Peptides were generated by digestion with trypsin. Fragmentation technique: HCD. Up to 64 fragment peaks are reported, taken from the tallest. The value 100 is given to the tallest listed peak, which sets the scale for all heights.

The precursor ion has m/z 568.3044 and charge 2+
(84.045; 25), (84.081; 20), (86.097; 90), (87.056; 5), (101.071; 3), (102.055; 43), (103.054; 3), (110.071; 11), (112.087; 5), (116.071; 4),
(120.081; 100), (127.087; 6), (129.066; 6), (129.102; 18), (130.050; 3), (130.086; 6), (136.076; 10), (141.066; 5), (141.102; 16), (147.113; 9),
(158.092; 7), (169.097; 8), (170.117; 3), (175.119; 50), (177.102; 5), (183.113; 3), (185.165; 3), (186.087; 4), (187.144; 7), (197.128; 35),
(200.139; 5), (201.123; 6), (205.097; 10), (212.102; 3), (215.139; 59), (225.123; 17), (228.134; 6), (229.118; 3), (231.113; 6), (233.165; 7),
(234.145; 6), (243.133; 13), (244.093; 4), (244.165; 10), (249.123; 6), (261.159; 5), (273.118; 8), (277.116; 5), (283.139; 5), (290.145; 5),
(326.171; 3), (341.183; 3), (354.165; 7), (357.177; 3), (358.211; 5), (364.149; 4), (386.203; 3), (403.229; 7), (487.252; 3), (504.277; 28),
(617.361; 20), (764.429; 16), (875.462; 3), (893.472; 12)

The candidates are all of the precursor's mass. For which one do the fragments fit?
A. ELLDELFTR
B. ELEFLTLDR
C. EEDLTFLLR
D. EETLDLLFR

ELEFLTLDR, listed as B. Count of matched b and y ions: 3 for A, 8 for B, 1 for C and 1 for D.

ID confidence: firm
Peak identities:
| m/z | ion |
|---|---|
| 84.045 | Imm-E-H2O |
| 86.097 | Imm-L/I |
| 102.055 | a1 |
| 112.087 | Imm-R-NH3 |
| 120.081 | Imm-F |
| 158.092 | y1-NH3 |
| 175.119 | y1 |
| 201.123 | int LD-CO |
| 215.139 | a2 |
| 225.123 | b2-H2O |
| 229.118 | int LD |
| 233.165 | int FL-CO |
| 243.133 | b2 |
| 249.123 | int EF-CO |
| 261.159 | int FL |
| 273.118 | y2-NH3 |
| 277.116 | int EF |
| 290.145 | y2 |
| 354.165 | b3-H2O |
| 386.203 | y3-NH3 |
| 403.229 | y3 |
| 487.252 | y4-NH3 |
| 504.277 | y4 |
| 617.361 | y5 |
| 764.429 | y6 |
| 875.462 | y7-H2O |
| 893.472 | y7 |